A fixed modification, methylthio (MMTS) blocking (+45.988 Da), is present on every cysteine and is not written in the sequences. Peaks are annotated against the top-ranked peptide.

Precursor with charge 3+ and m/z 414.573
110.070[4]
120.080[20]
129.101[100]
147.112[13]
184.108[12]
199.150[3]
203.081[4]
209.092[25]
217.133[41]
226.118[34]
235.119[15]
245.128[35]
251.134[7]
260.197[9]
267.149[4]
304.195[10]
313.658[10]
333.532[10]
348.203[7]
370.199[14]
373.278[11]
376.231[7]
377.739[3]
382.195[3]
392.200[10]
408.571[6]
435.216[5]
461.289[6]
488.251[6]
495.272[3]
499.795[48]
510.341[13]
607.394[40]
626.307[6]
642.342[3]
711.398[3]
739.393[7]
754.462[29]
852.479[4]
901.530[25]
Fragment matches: y1 147.112, y2 260.197, y3 373.278, y4 510.341, y5 607.394, y6 754.462, y6++ 377.739, y7 901.530, y8++ 499.795, y8+++ 333.532, y9+++ 376.231, b4 488.251, b7++ 435.216, y1-H2O 129.101, b2-H2O 226.118, parent-H2O+++ 408.571, internal-PF-CO 217.133, internal-PH 235.119, internal-PF 245.128, internal-PHL 348.203, internal-PFF 392.200, internal-PHLI 461.289, internal-FPHL 495.272, internal-PFFPH 626.307, internal-PFFPHL 739.393, H immonium 110.070, F immonium 120.080
Possible identities:
#1 DKPFFPHLIK | very strong
Formula: C62H92N14O13 | Theoretical neutral mass: 1240.6968 Da | Explained intensity: 83% | Bond coverage: 9 of 9 | Stretches of unproven order: none

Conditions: Sample: Heligmosomoides polygyrus bakeri. The study compares the excretory-secretory proteins of Heligmosomoides polygyrus bakeri fourth-stage larvae, males and females, that developed in mice with dextran sulphate sodium-induced colitis or in untreated control mice. Larvae were collected six days after infection, cultured by sex, and their secreted proteins identified by LC-MS/MS. Sample details: material: excretory-secretory products; time: L4 stage (6 days post infection). Digestion of the proteins employed trypsin. Acquisition was done on LTQ Orbitrap Elite.